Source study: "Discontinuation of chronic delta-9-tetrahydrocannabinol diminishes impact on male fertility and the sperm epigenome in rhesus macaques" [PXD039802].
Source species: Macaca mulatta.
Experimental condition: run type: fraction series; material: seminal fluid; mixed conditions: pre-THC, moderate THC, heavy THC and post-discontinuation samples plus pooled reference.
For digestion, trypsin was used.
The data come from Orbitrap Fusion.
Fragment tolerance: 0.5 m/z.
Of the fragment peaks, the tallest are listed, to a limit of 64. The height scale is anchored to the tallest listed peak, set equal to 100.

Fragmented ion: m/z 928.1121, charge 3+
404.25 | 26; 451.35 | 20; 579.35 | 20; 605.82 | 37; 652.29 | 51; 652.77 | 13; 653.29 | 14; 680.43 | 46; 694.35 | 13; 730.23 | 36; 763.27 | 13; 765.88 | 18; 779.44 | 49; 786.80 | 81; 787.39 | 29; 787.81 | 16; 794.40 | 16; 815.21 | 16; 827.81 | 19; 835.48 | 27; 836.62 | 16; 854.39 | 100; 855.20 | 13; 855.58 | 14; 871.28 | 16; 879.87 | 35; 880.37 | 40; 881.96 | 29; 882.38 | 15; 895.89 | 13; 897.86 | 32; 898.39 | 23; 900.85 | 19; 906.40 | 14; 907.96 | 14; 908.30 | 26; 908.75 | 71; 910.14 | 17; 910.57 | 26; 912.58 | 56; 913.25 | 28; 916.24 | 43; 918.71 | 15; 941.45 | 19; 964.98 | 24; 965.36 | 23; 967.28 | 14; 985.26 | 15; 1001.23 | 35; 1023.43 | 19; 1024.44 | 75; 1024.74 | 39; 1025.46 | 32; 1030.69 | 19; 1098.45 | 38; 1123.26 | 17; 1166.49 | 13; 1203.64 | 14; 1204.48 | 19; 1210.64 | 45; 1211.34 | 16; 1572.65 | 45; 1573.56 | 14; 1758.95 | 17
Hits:
#1 (tmtpro)-TC(cam)VEFDDC(cam)QIWGIC(cam)DQK(tmtpro), probability 99%
Matched intensity: 39%
Identified fragments: 451.35: y1+ +K(tmtpro); 579.35: y2+ +Q; 694.35: y3+ +D; 854.39: y4+ +C(cam); 967.28: y5+ +I; 1024.44: y6+ +G; 1210.64: y7+ +W; 605.82: y7++; 794.40: b4+; 941.45: b5+ +F; 730.23: b9++; 1572.65: b10+ +I; 786.80: b10++; 880.37: b11++ +W; 908.75: b12++ +G; 964.98: b13++ +I; 1166.49: b16++ +C(cam)DQ; 855.20: y4+ isotope; 1573.56: b10+ isotope